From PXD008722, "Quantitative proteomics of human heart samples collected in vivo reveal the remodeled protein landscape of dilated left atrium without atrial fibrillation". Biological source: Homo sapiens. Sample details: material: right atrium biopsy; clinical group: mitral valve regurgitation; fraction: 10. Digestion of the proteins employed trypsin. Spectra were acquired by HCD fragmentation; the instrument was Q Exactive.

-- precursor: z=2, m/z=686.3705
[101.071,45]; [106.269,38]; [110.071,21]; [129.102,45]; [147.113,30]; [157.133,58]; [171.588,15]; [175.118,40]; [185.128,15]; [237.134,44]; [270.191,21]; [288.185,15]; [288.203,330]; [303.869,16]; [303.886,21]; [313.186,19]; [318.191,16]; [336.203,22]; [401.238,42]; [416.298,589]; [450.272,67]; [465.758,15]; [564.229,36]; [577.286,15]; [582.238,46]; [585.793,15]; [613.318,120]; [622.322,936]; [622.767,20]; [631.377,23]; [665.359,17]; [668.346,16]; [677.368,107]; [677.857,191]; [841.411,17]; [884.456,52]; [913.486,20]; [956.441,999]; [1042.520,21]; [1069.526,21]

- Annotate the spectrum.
  956.441 b_8, 416.298 y_3, 677.857 parent-NH3++, 613.318 b_10++, 677.368 parent-H2O++, 157.133 a_2, 129.102 y_1-H2O, 101.071 Q immonium, 401.238 y_6++, 147.113 y_1, 1069.526 b_9, 1042.520 y_8-NH3, 270.191 int(LR), 913.486 y_7-NH3, 313.186 b_3, 841.411 b_7, 585.793 y_9-NH3++, 185.128 b_2, 465.758 y_7++

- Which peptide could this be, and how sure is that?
  1) ALQEENRDLRK - confident